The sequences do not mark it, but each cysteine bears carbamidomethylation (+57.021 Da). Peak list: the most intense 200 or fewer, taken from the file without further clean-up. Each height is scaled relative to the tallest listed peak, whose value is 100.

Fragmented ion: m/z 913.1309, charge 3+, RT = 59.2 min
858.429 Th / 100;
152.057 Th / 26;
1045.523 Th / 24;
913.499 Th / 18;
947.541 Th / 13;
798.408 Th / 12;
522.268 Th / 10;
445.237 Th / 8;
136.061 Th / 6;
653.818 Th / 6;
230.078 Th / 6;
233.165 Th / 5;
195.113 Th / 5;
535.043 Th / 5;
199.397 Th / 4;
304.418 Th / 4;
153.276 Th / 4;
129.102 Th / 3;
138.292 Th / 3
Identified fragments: 445.237 = y5, 858.429 = y10, 798.408 = y17^2, 1045.523 = b9, 129.102 = y1-H2O, 947.541 = b9-H3PO4, 233.165 = a2, 195.113 = int PP
Best candidate: FIPRPPS[Phospho]VAPPPMVAEIPSAGTGPGSK, 60%
Neutral mass: 2736.371 Da

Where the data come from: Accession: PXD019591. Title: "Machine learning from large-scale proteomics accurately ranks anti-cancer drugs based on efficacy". The specimen is from Homo sapiens. Recorded for this sample: material: cancer cell line. Protease for the digest: trypsin. Recorded on Q Exactive Plus.